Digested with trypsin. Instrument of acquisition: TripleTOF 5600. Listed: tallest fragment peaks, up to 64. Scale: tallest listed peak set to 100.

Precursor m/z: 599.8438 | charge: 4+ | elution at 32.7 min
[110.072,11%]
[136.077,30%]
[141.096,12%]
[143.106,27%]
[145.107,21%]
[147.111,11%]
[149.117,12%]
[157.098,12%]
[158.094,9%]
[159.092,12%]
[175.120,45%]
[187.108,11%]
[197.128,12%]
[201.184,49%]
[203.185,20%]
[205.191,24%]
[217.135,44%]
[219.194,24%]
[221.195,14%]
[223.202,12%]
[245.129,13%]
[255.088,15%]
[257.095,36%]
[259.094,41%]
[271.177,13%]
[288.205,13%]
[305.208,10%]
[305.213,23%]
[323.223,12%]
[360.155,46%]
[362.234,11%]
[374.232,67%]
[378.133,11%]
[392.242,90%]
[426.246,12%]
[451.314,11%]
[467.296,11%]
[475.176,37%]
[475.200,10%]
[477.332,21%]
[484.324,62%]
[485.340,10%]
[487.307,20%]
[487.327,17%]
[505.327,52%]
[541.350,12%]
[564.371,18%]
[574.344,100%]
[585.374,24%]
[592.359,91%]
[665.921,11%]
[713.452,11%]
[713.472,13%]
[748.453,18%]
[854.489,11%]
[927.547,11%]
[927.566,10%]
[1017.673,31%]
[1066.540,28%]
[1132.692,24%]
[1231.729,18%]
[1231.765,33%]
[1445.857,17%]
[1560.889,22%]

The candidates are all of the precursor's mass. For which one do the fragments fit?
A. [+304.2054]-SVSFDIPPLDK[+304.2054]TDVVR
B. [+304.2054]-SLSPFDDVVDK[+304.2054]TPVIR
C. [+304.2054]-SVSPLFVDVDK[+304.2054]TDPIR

(B)

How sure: high
Fragment matches:
158.09  y1-NH3
175.12  y1
197.13  int(PV)
217.14  int(PF-CO)
245.13  int(PF)
271.18  y2-NH3
288.21  y2
305.21  intact tag
360.16  int(PFD)
392.24  b1
467.30  y4-NH3
477.33  a2
484.32  y4
487.33  b2-H2O
505.33  b2
564.37  a3
574.34  b3-H2O
585.37  y5
592.36  b3
665.92  y9++
748.45  int(VDK[+304.2054]T)
854.49  y12++
1017.67  y6
1066.54  b7
1132.69  y7
1231.77  y8
1445.86  y10
1560.89  y11